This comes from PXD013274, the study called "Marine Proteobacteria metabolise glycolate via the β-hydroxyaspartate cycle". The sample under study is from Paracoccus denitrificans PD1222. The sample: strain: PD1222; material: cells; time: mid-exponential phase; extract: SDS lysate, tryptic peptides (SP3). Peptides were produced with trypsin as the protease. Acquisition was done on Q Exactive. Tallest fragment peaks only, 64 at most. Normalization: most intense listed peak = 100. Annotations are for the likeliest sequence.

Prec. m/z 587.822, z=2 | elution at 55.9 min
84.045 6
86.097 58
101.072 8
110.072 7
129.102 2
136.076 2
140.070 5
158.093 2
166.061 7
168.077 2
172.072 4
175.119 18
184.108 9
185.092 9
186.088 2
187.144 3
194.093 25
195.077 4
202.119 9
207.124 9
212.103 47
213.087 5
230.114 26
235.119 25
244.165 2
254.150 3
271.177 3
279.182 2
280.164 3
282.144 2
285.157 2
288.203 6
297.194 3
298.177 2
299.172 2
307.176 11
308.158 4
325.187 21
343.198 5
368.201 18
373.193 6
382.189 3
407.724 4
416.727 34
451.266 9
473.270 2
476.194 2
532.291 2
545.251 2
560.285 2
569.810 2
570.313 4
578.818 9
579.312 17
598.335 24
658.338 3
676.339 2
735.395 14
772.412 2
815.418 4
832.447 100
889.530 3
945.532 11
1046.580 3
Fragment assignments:
175.119: y(1) +R
288.203: y(2) +L
451.266: y(3) +Y
598.335: y(4) +F
735.395: y(5) +H
368.201: y(5)++
832.447: y(6) +P
416.727: y(6)++
945.532: y(7) +I
473.270: y(7)++
1046.580: y(8) +T
230.114: b(2) +QT
343.198: b(3) +I
158.093: y(1)-NH3
271.177: y(2)-NH3
815.418: y(6)-NH3
212.103: b(2)-H2O
213.087: b(2)-NH3
325.187: b(3)-H2O
560.285: b(5)-NH3
101.072: a(1)
202.119: a(2)
578.818: p-H2O++
579.312: p-NH3++
207.124: int. PH-CO
235.119: int. PH
382.189: int. PHF
545.251: int. PHFY
658.338: int. PHFYL
84.045: immonium Q-NH3
86.097: immonium L/I
110.072: immonium H
136.076: immonium Y
Peptide matches:
1. QTIPHFYLR 99%
Modified residues: none | Molecular formula: C56H83N15O13 | Calculated mass: 1173.6295 Da | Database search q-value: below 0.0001 | Protein's organism: Paracoccus denitrificans | Order taken from the database: none